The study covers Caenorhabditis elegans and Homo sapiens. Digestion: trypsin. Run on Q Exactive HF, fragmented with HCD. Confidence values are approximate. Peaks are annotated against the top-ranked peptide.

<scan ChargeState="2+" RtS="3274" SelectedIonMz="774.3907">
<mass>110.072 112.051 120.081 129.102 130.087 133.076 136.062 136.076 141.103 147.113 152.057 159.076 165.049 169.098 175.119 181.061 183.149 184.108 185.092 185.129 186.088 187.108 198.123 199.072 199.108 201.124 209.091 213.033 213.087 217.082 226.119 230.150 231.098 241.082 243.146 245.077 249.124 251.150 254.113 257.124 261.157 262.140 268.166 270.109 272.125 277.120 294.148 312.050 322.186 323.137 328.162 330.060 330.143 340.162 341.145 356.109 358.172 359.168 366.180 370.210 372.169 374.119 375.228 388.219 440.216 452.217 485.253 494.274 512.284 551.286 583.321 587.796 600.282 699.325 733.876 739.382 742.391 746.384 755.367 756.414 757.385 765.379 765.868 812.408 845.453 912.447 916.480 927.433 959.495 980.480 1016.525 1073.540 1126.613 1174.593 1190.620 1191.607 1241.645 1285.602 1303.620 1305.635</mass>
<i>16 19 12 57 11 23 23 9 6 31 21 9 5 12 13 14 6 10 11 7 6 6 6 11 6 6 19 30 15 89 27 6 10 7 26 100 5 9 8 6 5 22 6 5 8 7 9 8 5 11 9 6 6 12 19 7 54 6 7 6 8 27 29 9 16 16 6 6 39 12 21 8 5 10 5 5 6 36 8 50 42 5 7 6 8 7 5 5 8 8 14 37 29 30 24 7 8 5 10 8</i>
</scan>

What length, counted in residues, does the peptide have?
It has 14 residues.

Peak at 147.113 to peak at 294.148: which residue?
The distance between the peaks is 147.035, which fits the residue mass of methionine (M) with oxidation, 147.035.

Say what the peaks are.
147.113 y1 +K, 294.148 y2 +M[Oxidation], 452.217 y4 +SA, 551.286 y5 +V, 980.480 y9, 1190.620 y11 +PL, 1305.635 y12 +D, 243.146 b2 +NK, 358.172 b3 +D, 129.102 y1-18, 130.087 y1-17, 230.150 y2-64, 277.120 y2-17, 388.219 y4-64, 916.480 y9-64, 1126.613 y11-64, 1241.645 y12-64, 226.119 b2-17, 340.162 b3-18, 341.145 b3-17, 742.391 precursor-64^2, 765.379 precursor-18^2, 765.868 precursor-17^2

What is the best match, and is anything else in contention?
NKDPLNDTVVSAM[Oxidation]K
P(correct): 0.99
Another precursor seems to contribute: DEETGGNVYAHLDK, charge 2, m/z 774.35; its peaks: 245.077 b2, 262.140 y2, 374.119 b3, 512.284 y4, 583.321 y5, 746.384 y6, 845.453 y7, 959.495 y8, 1073.540 y10, 1174.593 y11, 1303.620 y12